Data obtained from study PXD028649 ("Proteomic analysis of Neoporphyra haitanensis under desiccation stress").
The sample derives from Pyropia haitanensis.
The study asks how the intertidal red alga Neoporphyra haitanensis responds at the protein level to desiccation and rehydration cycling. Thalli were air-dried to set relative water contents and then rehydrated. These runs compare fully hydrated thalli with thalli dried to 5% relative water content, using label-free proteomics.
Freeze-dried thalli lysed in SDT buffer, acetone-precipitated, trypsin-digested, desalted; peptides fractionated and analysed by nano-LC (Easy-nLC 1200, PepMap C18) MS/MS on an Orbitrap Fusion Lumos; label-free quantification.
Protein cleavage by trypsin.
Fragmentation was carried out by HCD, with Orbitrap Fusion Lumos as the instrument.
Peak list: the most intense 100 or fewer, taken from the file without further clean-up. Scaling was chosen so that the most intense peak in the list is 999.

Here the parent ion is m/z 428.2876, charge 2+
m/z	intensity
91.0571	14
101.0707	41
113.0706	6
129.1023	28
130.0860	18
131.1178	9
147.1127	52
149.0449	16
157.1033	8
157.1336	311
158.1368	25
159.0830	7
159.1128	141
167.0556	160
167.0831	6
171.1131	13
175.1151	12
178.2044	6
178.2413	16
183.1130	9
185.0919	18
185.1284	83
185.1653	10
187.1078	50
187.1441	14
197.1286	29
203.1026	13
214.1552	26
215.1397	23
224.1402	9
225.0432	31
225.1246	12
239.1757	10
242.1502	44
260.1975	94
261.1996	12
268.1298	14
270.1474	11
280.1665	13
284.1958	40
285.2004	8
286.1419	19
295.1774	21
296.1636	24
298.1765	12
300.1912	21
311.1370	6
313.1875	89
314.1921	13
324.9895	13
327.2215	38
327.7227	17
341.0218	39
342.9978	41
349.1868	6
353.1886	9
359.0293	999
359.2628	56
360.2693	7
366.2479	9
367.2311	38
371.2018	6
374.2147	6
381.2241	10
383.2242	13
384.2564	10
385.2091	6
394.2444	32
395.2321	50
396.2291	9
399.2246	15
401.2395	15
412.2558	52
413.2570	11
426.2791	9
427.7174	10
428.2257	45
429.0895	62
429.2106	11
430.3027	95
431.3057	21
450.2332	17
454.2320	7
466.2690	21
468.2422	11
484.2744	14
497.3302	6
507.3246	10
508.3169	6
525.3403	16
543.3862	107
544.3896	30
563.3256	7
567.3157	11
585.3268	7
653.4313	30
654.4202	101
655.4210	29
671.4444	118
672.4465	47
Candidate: ALQIAVLK (very high)
Chemical formula: C40H74N10O10
Precursor error: +2.0 ppm
From protein: Uncharacterized protein (I4F81_005438, A0ACC3BYT9)
Location: 358-365
Residues the ladder does not order: A1-L2
Matched peaks:
immonium Q: 101.07
y1-H2O: 129.10
y1-NH3: 130.09
y1: 147.11
a2: 157.13
a2 13C: 158.14
b2: 185.13
y2: 260.20
y2 13C: 261.20
int. IAV: 284.20
int. IAV 13C: 285.20
b3-H2O: 295.18
b3-NH3: 296.16
b3: 313.19
b3 13C: 314.19
y3: 359.26
y3 13C: 360.27
y7-NH3^2: 384.26
int. QIAV: 412.26
int. QIAV 13C: 413.26
y4: 430.30
y4 13C: 431.31
y5: 543.39
y5 13C: 544.39
y6-NH3: 654.42
y6-NH3 13C: 655.42
y6: 671.44
y6 13C: 672.45